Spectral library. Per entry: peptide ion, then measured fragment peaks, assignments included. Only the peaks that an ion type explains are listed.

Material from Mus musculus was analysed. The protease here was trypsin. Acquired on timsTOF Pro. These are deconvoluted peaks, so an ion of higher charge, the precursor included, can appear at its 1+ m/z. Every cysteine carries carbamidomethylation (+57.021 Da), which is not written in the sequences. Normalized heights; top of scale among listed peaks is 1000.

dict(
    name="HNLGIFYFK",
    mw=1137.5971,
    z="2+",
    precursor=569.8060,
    mz=np.array([252.11,283.14,294.18,311.14,347.18,348.17,365.19,398.24,405.19,422.22,457.24,481.24,507.30,535.30,604.31,654.37,665.34,682.36,717.40,774.42,817.43,845.43,887.50,992.50,1001.54,1138.60]),
    RelativeIntensity=np.array([190,76,215,60,112,53,120,56,49,137,176,57,152,618,216,213,52,583,44,248,171,263,328,55,260,1000]),
    label=["b2","internal-FY-CO","y2","internal-FY","b3-H2O","b3-NH3","b3","internal-NLGI","b4-NH3","b4","y3","internal-GIFY","a5","b5","y4","a6","b6-NH3","b6","y5","y6","a7","b7","y7","b8","y8","precursor"]
)
Conf.: 0.99

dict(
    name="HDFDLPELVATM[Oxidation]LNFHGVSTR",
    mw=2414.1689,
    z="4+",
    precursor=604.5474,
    mz=np.array([363.20,515.19,519.29,600.28,610.26,628.27,656.35,803.41,826.37,836.35,854.37,917.46,939.45,967.45,1030.54,1066.52,1113.58,1160.55,1177.58,1214.63,1261.61,1278.62,1285.66,1331.65,1349.66,1384.73,1430.72,1448.73,1497.81,1561.81,1690.85,1787.90]),
    RelativeIntensity=np.array([64,369,286,193,49,1000,306,230,45,36,853,303,48,428,221,49,77,41,233,180,114,579,272,274,810,124,117,396,43,153,89,82]),
    label=["y3","b4","y5","a5","b5-H2O","b5","y6","y7","a7","b7-H2O","b7","y8","a8","b8","y9","b9","y10-CH4SO","y10-NH3","y10","y11-CH4SO","y11-NH3","y11","y12-CH4SO","y12-H2O","y12","y13-CH4SO","y13-H2O","y13","y14-CH4SO","y14","y15","y16"]
)
Conf.: 0.99

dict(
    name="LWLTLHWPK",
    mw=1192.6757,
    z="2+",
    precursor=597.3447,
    mz=np.array([272.17,296.15,300.17,324.14,430.24,465.28,514.30,567.30,588.83,680.39,736.45,764.44,781.43,894.52,1063.57,1080.60,1193.68]),
    RelativeIntensity=np.array([149,82,259,115,339,113,87,87,82,144,133,96,690,1000,297,309,506]),
    label=["a2","internal-HW-CO","b2","internal-HW","y3","internal-LTLH","b4","y4","precursor-NH3²⁺","y5","a6","b6","y6","y7","y8-NH3","y8","precursor"]
)
Conf.: 0.99